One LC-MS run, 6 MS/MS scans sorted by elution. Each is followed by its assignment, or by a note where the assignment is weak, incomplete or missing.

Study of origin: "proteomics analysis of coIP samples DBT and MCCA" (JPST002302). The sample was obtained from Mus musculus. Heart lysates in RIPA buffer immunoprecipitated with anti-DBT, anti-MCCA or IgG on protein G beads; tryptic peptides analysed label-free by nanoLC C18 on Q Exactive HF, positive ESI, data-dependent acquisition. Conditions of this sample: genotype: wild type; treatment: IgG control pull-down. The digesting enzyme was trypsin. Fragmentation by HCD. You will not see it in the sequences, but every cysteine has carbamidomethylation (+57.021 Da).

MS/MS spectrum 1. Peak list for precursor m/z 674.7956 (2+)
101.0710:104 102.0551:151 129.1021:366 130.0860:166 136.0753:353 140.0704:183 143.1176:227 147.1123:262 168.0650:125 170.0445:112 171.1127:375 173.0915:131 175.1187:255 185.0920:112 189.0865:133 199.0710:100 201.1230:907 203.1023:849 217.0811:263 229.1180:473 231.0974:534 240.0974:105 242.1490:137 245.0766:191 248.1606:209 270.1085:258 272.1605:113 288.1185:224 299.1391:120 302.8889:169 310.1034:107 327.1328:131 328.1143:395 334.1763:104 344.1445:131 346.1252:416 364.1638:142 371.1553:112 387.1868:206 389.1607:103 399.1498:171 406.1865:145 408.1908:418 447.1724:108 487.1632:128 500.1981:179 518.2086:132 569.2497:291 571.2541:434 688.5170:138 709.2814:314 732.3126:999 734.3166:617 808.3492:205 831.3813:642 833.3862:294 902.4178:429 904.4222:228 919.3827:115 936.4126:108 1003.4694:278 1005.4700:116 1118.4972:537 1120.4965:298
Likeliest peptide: SE(me)DTAVYYCAR
Estimated probability: 85%
Close rivals: something else (confidence 15%)
Mods: methylation on E2 | Elemental formula: C57H85N15O21S | Precursor mass error: +0.1 ppm | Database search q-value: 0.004 | Observed mass: 1347.577 Da | Residues whose order the peaks leave open: S1-E2, C9-A10
Labelled peaks:
* 136.0753 = Imm-Y
* 175.1187 = y(1)
* 203.1023 = a(2)
* 231.0974 = b(2)
* 270.1085 = DTA-18 internal
* 272.1605 = TAV internal
* 288.1185 = DTA internal
* 328.1143 = b(3)-18
* 334.1763 = AVY internal
* 346.1252 = b(3)
* 387.1868 = DTAV internal
* 389.1607 = y(3)-17
* 406.1865 = y(3)
* 447.1724 = b(4)
* 487.1632 = YYC internal
* 500.1981 = b(5)-18
* 518.2086 = b(5)
* 569.2497 = y(4)
* 732.3126 = y(5)
* 831.3813 = y(6)
* 902.4178 = y(7)
* 1003.4694 = y(8)
* 1118.4972 = y(9)

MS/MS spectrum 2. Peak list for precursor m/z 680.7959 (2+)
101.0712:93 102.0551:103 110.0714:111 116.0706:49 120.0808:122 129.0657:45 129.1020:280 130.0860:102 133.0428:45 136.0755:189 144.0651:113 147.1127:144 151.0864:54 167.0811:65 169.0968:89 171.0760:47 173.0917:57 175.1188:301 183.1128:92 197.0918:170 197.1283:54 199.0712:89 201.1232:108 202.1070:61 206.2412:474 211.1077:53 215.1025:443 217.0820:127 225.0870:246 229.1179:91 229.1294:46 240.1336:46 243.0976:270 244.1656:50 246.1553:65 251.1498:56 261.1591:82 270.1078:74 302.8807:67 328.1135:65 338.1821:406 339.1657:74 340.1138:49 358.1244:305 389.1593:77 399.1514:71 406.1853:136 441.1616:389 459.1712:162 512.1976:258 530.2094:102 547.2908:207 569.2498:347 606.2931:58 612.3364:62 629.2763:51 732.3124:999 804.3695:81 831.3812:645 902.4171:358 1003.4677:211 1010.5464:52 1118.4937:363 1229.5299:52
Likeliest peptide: (+26)-SEDTAVYYCAR
Estimated probability: 85%
Close rivals: something else (confidence 15%)
Mods: an acetaldehyde adduct on the N-terminus | Precursor mass error: +0.5 ppm | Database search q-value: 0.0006 | Observed mass: 1359.577 Da | Residues whose order the peaks leave open: S1-E2
Labelled peaks:
* 102.0551 = Imm-E
* 133.0428 = Imm-C(cam)
* 136.0755 = Imm-Y
* 173.0917 = TA internal
* 175.1188 = y(1)
* 199.0712 = DT-18 internal
* 215.1025 = a(2)
* 217.0820 = DT internal
* 225.0870 = b(2)-18
* 229.1294 = y(2)-17
* 243.0976 = b(2)
* 246.1553 = y(2)
* 340.1138 = b(3)-18
* 358.1244 = b(3)
* 389.1593 = y(3)-17
* 406.1853 = y(3)
* 441.1616 = b(4)-18
* 459.1712 = b(4)
* 512.1976 = b(5)-18
* 530.2094 = b(5)
* 569.2498 = y(4)
* 629.2763 = b(6)
* 732.3124 = y(5)
* 831.3812 = y(6)
* 902.4171 = y(7)
* 1003.4677 = y(8)
* 1118.4937 = y(9)
* 1229.5299 = y(10)-18

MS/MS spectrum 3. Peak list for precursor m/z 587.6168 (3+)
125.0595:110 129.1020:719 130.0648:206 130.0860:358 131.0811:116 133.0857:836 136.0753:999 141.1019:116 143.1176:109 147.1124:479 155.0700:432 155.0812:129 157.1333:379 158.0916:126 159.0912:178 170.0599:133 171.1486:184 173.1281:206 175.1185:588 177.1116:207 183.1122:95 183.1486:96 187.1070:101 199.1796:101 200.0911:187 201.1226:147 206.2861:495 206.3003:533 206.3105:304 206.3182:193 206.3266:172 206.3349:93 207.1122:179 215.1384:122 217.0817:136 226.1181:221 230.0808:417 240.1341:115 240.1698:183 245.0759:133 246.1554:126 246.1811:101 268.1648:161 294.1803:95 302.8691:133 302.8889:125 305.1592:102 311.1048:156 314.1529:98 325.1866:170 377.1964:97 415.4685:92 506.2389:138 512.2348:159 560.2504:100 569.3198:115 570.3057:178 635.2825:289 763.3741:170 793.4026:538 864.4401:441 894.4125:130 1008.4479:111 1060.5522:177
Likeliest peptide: (+26)-LQDEIQNMKEEMAR
Estimated probability: 90%
Mods: an acetaldehyde adduct on the N-terminus | Precursor mass error: +3.0 ppm | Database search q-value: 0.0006 | Observed mass: 1759.829 Da | Residues whose order the peaks leave open: L1-Q2, D3-E4, I5-Q6
Labelled peaks:
* 158.0916 = y(1)-17
* 175.1185 = y(1)
* 240.1698 = a(2)
* 246.1554 = y(2)
* 268.1648 = b(2)
* 377.1964 = y(3)
* 506.2389 = y(4)
* 512.2348 = b(4)
* 560.2504 = y(9)-17^2+
* 635.2825 = y(5)
* 763.3741 = y(6)
* 894.4125 = y(7)
* 1008.4479 = y(8)

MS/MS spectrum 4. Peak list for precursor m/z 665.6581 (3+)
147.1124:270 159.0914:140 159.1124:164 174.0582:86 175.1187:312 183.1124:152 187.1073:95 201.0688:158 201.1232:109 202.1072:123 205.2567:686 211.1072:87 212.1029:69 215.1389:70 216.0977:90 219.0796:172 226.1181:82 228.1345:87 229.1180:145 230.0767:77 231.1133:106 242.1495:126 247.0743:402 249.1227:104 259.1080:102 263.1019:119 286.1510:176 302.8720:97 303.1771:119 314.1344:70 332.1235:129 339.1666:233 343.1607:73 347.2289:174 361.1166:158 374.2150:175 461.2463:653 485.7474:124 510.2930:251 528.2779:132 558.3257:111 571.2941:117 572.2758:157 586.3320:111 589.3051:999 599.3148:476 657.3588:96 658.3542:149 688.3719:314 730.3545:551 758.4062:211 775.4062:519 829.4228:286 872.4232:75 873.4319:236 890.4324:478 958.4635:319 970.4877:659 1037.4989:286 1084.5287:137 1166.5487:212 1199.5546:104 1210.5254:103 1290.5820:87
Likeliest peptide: KN(deam)GVQAMVEFDSVQSAQR
Estimated probability: 70%
Close rivals: KNGVQ(deam)AMVEFDSVQSAQR (confidence 20%)
The fragments leave the site open.
Observed mass: 1993.952 Da
Labelled peaks for the first candidate:
* 159.1124 = SV-28 internal
* 175.1187 = y(1)
* 187.1073 = SV internal
* 201.1232 = VE-28 internal
* 211.1072 = VE-18 internal
* 216.0977 = QS internal
* 226.1181 = b(2)-18
* 228.1345 = VQ internal
* 229.1180 = VE internal
* 263.1019 = FD internal
* 286.1510 = y(2)-17
* 303.1771 = y(2)
* 374.2150 = y(3)
* 461.2463 = y(4)
* 528.2779 = b(5)
* 571.2941 = y(5)-18
* 572.2758 = y(5)-17
* 589.3051 = y(5)
* 599.3148 = b(6)
* 688.3719 = y(6)
* 730.3545 = b(7)
* 775.4062 = y(7)
* 829.4228 = b(8)
* 872.4232 = y(8)-18
* 890.4324 = y(8)
* 958.4635 = b(9)
* 1037.4989 = y(9)
* 1166.5487 = y(10)

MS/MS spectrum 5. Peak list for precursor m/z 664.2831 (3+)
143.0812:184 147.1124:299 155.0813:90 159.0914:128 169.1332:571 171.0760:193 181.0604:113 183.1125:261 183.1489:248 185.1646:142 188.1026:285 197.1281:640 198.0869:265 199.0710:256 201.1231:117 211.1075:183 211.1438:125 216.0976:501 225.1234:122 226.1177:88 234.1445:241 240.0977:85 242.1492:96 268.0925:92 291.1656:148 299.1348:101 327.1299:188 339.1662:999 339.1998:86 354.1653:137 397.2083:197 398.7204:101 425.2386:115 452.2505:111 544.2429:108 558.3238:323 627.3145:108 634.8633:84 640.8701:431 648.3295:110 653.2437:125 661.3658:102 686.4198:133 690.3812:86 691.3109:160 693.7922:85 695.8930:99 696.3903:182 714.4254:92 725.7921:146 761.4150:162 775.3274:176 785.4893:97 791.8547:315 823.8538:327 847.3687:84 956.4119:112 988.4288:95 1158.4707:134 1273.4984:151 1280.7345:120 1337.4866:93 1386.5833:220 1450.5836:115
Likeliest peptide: NTEPVLDSDGSYFM(ox)YSK plus a sodium ion in place of a proton (+21.982 Da), site not determined
Estimated probability: 90%
Observed mass: 1989.827 Da
Labelled peaks:
* 147.1124 = y(1)
* 188.1026 = a(2)
* 198.0869 = b(2)-18
* 199.0710 = b(2)-17
* 216.0976 = b(2)
* 234.1445 = y(2)
* 327.1299 = b(3)-18
* 397.2083 = y(3)
* 425.2386 = PVLD internal
* 544.2429 = y(4)
* 627.3145 = y(5)-64
* 691.3109 = y(5)
* 693.7922 = y(12)-64^2+
* 725.7921 = y(12)^2+
* 775.3274 = y(13)^2+
* 791.8547 = y(14)-64^2+
* 823.8538 = y(14)^2+
* 1158.4707 = y(10)-64
* 1273.4984 = y(11)-64
* 1337.4866 = y(11)
* 1386.5833 = y(12)-64
* 1450.5836 = y(12)

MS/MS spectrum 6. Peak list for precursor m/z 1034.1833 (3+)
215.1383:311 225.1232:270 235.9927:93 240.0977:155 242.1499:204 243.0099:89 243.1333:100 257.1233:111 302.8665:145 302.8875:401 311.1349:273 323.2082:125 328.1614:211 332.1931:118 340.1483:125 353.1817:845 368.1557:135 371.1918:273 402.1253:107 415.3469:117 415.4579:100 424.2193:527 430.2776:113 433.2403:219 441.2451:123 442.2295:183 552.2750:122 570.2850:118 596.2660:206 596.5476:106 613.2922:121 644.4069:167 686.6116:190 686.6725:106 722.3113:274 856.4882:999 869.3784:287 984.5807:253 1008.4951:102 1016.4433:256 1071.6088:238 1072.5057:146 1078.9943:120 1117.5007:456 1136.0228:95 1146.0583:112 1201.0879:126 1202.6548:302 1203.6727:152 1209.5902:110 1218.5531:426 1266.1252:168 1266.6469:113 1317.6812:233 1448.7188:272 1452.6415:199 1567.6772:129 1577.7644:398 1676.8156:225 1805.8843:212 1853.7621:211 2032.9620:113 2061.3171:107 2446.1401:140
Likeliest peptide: ELQAQLQEQQVQ(deam)VEMDMSKPDLTAALR
Estimated probability: 40%
Close rivals: ELQAQLQ(deam)EQQVQVEMDMSKPDLTAALR (confidence 20%); ELQAQLQEQQ(deam)VQVEMDMSKPDLTAALR (confidence 20%); ELQAQLQEQ(deam)QVQVEMDMSKPDLTAALR (confidence 15%)
The fragments leave the site open.
Observed mass: 3099.528 Da
Labelled peaks for the first candidate:
* 215.1383 = a(2)
* 225.1232 = b(2)-18
* 242.1499 = LQ internal
* 243.1333 = b(2)
* 257.1233 = QQ internal
* 328.1614 = QAQ internal
* 353.1817 = b(3)-18
* 371.1918 = b(3)
* 424.2193 = b(4)-18
* 430.2776 = y(4)
* 441.2451 = LQAQ internal
* 442.2295 = b(4)
* 552.2750 = b(5)-18
* 570.2850 = b(5)
* 644.4069 = y(6)
* 856.4882 = y(8)
* 984.5807 = y(9)
* 1008.4951 = y(18)-17^2+
* 1071.6088 = y(10)
* 1202.6548 = y(11)
* 1209.5902 = y(21)^2+
* 1266.1252 = y(22)^2+
* 1317.6812 = y(12)
* 1448.7188 = y(13)
* 1577.7644 = y(14)
* 1805.8843 = y(16)